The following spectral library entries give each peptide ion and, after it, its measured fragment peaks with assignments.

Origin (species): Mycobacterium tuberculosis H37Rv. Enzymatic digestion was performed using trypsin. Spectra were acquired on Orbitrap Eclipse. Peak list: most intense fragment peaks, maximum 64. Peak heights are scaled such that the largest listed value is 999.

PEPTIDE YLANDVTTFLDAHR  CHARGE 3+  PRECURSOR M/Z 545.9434
119.0491	46	?
120.0806	188	immonium F
129.1019	38	?
136.0755	999	immonium Y
141.0656	36	?
157.1339	35	?
175.1188	201	y1
181.6530	35	?
186.0873	77	internal AN
187.1079	59	?
187.1442	148	?
215.1377	36	?
221.1276	40	?
223.1082	85	?
227.1026	57	?
230.0775	99	internal ND
245.0770	70	?
249.1601	856	a2
261.1582	37	internal FL
277.1552	175	b2
301.1150	409	internal AND
312.1780	57	y2
316.1496	34	internal DVT
329.1473	67	internal NDV
355.1613	77	?
358.1619	42	?
372.1890	67	?
380.2006	34	?
383.1595	34	?
383.2158	279	y3
400.1835	63	internal ANDV
414.2005	57	internal LAND
432.2574	146	?
459.2114	93	?
460.2086	54	?
480.7516	57	y8²⁺
483.2217	35	?
498.2438	398	y4
501.2297	34	?
532.2858	54	?
532.7774	45	?
544.2974	37	?
561.2991	166	?
572.2980	34	?
577.2609	57	b5
611.3289	365	y5
662.3292	45	?
663.3204	35	?
671.8286	34	y12-NH3²⁺
680.3380	90	y12²⁺
724.3657	175	?
758.3973	406	y6
760.3887	51	?
837.4506	34	?
838.4573	57	?
859.4441	395	y7
924.4718	61	?
942.4770	39	y8-H2O
943.4777	40	y8-H2O+i
960.4915	700	y8
1059.5632	111	y9
1064.5474	70	?
1174.5872	82	y10
1175.5919	83	y10+i
How sure: very high

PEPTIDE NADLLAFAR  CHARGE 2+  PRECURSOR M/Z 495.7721
110.0709	92	?
120.0805	499	immonium F
129.1019	95	?
136.0753	102	?
141.0656	150	?
143.1179	80	?
147.1130	70	?
157.1332	686	?
158.0920	401	a2
169.0604	148	b2-NH3
173.1283	91	?
175.1187	305	y1
181.6563	79	?
185.1281	174	?
186.0871	402	b2
199.1792	66	?
201.1237	60	?
219.1491	188	?
221.1286	59	?
226.1182	68	?
233.1650	245	?
246.1562	59	y2
261.1609	69	?
269.1238	57	?
270.1810	109	?
288.2036	96	?
301.1149	191	b3
303.0688	99	?
326.1737	125	?
332.1971	59	?
361.2432	91	?
369.1786	59	?
382.2086	79	?
393.2256	113	y3
401.2863	60	?
414.1979	73	b4
429.7472	89	y8-H2O²⁺
432.2801	111	?
440.2811	286	?
440.7825	442	?
464.2624	626	y4
477.8260	147	?
498.2971	68	?
501.3190	64	?
506.2995	133	?
526.3065	71	?
529.2858	59	?
546.3256	346	?
553.3214	81	?
571.3929	209	?
577.3474	573	y5
630.3559	91	?
635.3510	81	?
659.4095	380	?
676.3790	62	?
690.4318	425	y6
743.4431	298	?
773.4269	67	?
805.4595	813	y7
806.4739	999	?
812.4979	87	?
876.4958	158	y8
886.4794	365	?
890.5096	94	?
How sure: very high

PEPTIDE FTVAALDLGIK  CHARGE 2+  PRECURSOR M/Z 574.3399
120.0808	515	immonium F
129.1022	89	y1-H2O
130.0861	57	y1-NH3
136.0757	281	?
143.1181	104	internal VA-CO
147.1130	53	y1
155.0814	78	?
157.1337	41	?
159.0921	48	?
169.1337	135	?
171.1130	66	internal VA
173.1284	130	internal TV-CO
175.1187	97	?
176.1069	357	?
181.6640	85	?
183.1133	42	internal TV-H2O
186.0914	44	?
186.1238	81	?
197.1290	87	?
201.1235	102	internal TV
214.1194	44	?
221.1287	519	a2
231.1131	456	b2-H2O
235.1444	72	?
249.1237	293	b2
254.1504	44	?
263.1394	142	?
268.1673	56	?
272.1701	46	?
286.1420	42	internal DLG
317.2193	142	y3
325.1873	46	?
326.1719	59	?
330.1822	306	b3-H2O
338.0911	63	?
343.2010	41	internal TVAA
361.1368	80	?
371.1917	42	internal AALD
430.3037	270	y4
470.2609	88	?
472.2530	39	b5-H2O
515.3574	44	?
541.2983	95	?
545.3319	158	y5
563.2648	48	?
583.3449	42	?
630.3699	45	?
640.3727	69	?
654.3807	52	?
658.4107	221	y6
729.4495	558	y7
793.4395	42	?
800.4902	999	y8
821.4271	62	?
879.4333	69	?
899.5575	756	y9
920.5600	42	?
922.4839	54	?
955.5417	39	?
983.5308	48	?
984.5303	53	?
1000.6063	157	y10
1010.5807	61	?
1102.5446	41	?
How sure: very high